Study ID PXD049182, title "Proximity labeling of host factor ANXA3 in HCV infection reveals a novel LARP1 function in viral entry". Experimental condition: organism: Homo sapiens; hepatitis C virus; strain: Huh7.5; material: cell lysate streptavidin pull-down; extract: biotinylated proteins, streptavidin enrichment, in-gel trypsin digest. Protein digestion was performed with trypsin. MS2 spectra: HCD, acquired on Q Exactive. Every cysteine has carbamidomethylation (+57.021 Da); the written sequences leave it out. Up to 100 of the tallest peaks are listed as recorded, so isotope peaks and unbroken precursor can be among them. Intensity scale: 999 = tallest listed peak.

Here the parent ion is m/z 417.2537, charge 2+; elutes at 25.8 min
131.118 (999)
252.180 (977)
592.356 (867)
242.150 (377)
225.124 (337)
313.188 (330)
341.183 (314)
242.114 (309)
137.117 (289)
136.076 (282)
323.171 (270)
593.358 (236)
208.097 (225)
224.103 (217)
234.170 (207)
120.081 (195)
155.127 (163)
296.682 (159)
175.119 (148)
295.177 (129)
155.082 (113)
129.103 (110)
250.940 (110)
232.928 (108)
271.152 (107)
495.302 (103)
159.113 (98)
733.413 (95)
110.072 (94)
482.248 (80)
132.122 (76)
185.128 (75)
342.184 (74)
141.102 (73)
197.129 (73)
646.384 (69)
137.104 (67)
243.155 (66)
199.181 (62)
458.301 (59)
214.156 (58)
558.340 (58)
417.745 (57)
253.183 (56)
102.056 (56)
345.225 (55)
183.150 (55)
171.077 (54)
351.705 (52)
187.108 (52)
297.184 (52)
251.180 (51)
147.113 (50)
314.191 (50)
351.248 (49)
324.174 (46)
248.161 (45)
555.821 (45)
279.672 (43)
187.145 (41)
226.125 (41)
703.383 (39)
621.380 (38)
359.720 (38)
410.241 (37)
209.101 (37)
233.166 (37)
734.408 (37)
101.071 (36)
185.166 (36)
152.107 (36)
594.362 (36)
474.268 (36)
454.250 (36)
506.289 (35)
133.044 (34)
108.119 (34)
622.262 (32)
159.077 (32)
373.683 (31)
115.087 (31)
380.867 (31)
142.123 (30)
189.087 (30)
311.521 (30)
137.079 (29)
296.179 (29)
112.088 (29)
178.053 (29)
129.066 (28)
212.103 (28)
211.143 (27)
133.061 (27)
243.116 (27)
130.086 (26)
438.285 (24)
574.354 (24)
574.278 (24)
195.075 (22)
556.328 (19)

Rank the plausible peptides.
LQPGSVPK[+8.0142]
Conf.: secure, 99%
Lower-ranked matches: -

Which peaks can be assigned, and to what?
- immonium Q, 101.07
- y1-H2O, 137.12
- y1, 155.13
- a2, 214.16
- internal PGS-H2O, 224.10
- b2-NH3, 225.12
- b2-NH3 isotope, 226.13
- y2-H2O, 234.17
- internal PGS, 242.11
- b2, 242.15
- internal PGS isotope, 243.12
- b2 isotope, 243.16
- y2, 252.18
- y2 isotope, 253.18
- y6 2+, 296.68
- y6 2+ isotope, 297.18
- internal PGSV, 341.18
- internal PGSV isotope, 342.18
- y3, 351.25
- y7-H2O 2+, 351.71
- y4, 438.29
- y5, 495.30
- y6, 592.36
- y6 isotope, 593.36
- y6 2nd isotope, 594.36
- y7-NH3, 703.38

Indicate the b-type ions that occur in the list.
b2.

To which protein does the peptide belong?
Calponin-2 (CNN2, Q99439, Homo sapiens), residues 67 to 74.